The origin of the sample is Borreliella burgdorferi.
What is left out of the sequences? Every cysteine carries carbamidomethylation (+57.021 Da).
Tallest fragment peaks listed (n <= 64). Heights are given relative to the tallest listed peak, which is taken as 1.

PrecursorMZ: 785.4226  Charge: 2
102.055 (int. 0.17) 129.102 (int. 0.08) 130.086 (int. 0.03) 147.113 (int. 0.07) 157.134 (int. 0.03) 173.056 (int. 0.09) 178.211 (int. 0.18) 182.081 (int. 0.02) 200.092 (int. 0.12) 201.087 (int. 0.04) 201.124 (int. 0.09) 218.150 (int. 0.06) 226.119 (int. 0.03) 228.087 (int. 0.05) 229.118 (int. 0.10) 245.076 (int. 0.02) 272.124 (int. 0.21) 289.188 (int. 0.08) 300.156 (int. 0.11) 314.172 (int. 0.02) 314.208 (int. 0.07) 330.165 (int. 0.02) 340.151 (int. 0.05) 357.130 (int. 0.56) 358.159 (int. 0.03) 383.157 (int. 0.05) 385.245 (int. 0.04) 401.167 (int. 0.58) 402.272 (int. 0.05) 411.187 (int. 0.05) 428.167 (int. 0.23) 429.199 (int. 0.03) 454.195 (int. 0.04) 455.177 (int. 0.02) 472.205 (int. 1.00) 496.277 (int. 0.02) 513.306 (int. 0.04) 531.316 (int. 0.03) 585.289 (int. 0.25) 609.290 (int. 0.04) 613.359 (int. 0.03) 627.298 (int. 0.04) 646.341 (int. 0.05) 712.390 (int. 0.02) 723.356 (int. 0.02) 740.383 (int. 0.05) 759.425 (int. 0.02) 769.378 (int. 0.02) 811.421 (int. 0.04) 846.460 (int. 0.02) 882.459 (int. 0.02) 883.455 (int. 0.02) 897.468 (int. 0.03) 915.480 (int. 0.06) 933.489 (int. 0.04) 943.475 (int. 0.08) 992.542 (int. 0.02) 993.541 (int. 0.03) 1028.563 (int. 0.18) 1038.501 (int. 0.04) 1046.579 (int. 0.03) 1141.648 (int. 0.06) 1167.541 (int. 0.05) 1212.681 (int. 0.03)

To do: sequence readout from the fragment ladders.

With a charge of 2+, the precursor at m/z 785.4226 amounts to 1568.831 Da as a neutral molecule.

y series | from C-terminus | start H2O + H+ (19.018):
y1 147.113: +128.095 = K
y2 218.150: +71.037 = A
y3 289.188: +71.038 = A
y4 402.272: +113.084 = L/I
y5 531.316: +129.044 = E
y6 646.341: +115.025 = D
y7 759.425: +113.084 = L/I
y8 846.460: +87.035 = S
y9 933.489: +87.029 = S
y10 1046.579: +113.090 = L/I
What remains between the final y ion and the whole peptide (MH+)? 523.26 = an unassigned stretch

b ladder as read from the N-terminus, with a proton (1.007) as the base:
b(n) 340.151: +339.144 = an unassigned stretch
b(n) 411.187: +71.036 = A
b(n) 811.421: +400.234 = an unassigned stretch

Across the two ladders, b 411.187 to the complement of y 1046.579: 113.08 = L/I

So far the sequence reads [gap 339.144]ALLSSLDELAAK, with masses in place of the unread parts. I and L are not distinguished.

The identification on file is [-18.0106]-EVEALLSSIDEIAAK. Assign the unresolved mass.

339.144 = [-18.0106]-EVE (calculated 339.143)
Whole peptide: calculated 1568.830 Da, measured 1568.831.

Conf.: 99%
Labelled peaks: 147.113: y1; 218.150: y2; 289.188: y3; 402.272: y4; 531.316: y5; 646.341: y6; 759.425: y7; 846.460: y8; 933.489: y9; 1046.579: y10; 340.151: b3; 411.187: b4; 811.421: b8; 129.102: y1-H2O; 130.086: y1-NH3; 201.124: y2-NH3; 385.245: y4-NH3; 513.306: y5-H2O; 915.480: y9-H2O; 1028.563: y10-H2O; 1141.648: y11-H2O; 1212.681: y12-H2O; 102.055: E immonium